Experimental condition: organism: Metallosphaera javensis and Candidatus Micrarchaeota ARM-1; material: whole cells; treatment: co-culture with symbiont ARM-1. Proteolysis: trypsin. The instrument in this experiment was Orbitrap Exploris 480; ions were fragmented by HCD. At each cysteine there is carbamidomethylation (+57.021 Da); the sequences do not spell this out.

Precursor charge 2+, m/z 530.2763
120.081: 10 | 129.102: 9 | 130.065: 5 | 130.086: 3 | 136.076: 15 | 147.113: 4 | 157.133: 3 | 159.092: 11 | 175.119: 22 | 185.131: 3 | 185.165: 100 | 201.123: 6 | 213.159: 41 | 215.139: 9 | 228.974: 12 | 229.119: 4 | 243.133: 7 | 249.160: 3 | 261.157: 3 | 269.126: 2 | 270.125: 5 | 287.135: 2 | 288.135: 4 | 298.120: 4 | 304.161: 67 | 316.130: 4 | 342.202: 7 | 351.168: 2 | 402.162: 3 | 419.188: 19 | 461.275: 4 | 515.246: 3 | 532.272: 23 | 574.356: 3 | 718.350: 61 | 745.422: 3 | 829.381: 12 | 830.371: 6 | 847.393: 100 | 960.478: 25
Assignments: 175.119 is y1, 304.161 is y2, 419.188 is y3, 532.272 is y4, 718.350 is y5, 847.393 is y6, 960.478 is y7, 213.159 is b2, 342.202 is b3, 287.135 is y2-17, 402.162 is y3-17, 515.246 is y4-17, 351.168 is y5-17^2+, 829.381 is y6-18, 830.371 is y6-17, 185.165 is a2, 201.123 is LD-28 internal, 215.139 is LE-28 internal, 229.119 is LD internal, 243.133 is LE internal, 288.135 is EW-28 internal, 298.120 is EW-18 internal, 316.130 is EW internal, 159.092 is imm. W
Peptide: VLEWLDER - 99%
Modified residues: none
Theoretical neutral mass: 1058.5397 Da
Precursor error: -1.5 ppm
Intensity explained: 86%
Bond coverage: 7 of 7
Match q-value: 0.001
Measured neutral mass: 1058.538 Da
Residues whose order the peaks leave open: none